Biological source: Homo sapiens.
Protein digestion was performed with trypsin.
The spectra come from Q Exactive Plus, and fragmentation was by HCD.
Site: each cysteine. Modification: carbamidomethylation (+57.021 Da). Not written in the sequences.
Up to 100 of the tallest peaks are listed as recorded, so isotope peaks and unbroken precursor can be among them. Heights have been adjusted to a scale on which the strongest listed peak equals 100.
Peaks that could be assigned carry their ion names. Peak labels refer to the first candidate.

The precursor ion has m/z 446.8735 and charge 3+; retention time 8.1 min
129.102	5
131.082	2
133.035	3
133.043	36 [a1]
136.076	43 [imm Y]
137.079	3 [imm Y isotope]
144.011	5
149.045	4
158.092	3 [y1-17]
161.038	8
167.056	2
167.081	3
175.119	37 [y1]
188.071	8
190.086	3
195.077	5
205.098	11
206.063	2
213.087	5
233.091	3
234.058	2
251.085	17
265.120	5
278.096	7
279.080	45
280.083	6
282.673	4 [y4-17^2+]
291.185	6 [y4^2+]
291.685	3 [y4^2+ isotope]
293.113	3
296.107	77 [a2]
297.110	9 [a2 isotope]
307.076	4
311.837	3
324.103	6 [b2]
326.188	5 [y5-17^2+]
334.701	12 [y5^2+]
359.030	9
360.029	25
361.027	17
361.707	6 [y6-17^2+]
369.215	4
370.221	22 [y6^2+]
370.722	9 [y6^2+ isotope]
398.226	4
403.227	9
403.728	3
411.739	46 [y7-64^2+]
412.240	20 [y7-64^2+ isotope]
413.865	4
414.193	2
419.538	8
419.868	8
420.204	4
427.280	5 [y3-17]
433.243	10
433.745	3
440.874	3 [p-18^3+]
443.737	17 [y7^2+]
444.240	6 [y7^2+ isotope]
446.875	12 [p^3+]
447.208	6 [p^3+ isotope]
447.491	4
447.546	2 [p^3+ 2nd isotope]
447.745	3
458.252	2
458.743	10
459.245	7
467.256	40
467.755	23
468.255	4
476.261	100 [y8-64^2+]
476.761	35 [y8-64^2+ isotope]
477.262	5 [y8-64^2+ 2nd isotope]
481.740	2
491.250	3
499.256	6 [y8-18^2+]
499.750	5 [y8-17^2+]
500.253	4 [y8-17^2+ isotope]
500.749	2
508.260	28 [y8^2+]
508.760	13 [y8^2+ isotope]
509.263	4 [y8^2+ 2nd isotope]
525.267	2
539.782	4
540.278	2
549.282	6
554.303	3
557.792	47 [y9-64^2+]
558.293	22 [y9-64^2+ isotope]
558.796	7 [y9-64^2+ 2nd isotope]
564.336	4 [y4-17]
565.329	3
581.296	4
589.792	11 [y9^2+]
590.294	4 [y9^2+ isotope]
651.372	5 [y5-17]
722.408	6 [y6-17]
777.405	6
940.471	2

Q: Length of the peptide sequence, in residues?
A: 10 residues.

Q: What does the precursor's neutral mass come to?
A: The neutral mass is 1337.599 Da, from (m/z − 1.00728) × 3.

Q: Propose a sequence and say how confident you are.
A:
  CYEM[Oxidation]ASHLRR 99%

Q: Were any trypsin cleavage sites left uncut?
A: Missed cleavage count: 1; located after R9.

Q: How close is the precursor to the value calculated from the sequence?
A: Computed m/z 446.8729, giving +1.3 ppm error.

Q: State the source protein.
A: Profilin-1 (PFN1, P07737), residues 128 to 137.